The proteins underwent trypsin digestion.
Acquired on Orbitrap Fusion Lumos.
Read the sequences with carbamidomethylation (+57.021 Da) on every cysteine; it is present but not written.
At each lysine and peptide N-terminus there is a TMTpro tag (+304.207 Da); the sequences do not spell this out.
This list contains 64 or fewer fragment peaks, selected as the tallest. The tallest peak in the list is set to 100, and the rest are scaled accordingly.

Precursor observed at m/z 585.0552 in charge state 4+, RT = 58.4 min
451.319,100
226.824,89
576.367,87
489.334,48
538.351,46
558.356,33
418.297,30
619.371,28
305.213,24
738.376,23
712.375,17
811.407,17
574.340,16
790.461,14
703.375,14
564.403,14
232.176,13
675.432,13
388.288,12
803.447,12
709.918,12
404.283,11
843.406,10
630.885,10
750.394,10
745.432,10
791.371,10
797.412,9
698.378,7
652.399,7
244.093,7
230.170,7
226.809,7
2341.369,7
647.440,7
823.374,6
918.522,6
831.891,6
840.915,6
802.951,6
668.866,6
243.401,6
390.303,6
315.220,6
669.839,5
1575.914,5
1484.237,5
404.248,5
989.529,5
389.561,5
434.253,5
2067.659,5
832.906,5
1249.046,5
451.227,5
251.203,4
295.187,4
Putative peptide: LASVDQFRDSM[Oxidation]DNSK
Posterior probability: 99%
Not ruled out: none in contention
Modified residues: oxidation on M11 | Elemental formula: C86[13C]14H163N23[15N]4O34S | Theoretical neutral mass: 2336.1928 Da | Precursor error: -0.5 ppm | Cleavages seen: 11 of 14 | Observed mass: 2336.192 Da | Residues the ladder does not order: F7-D9, M11-D12
Explained peaks: 451.319 [y1], 538.351 [y2], 652.399 [y3], 831.891 [y11^2], 418.297 [b1], 489.334 [b2], 576.367 [b3], 675.432 [b4], 790.461 [b5], 918.522 [b6], 668.866 [b9^2], 712.375 [b10^2], 843.406 [b12^2], 750.394 [y4-17], 823.374 [y11-17^2], 558.356 [b3-18], 703.375 [b10-18^2], 390.303 [a1], 647.440 [a4], 244.093 [internal DQ], 305.213 [cleaved tag]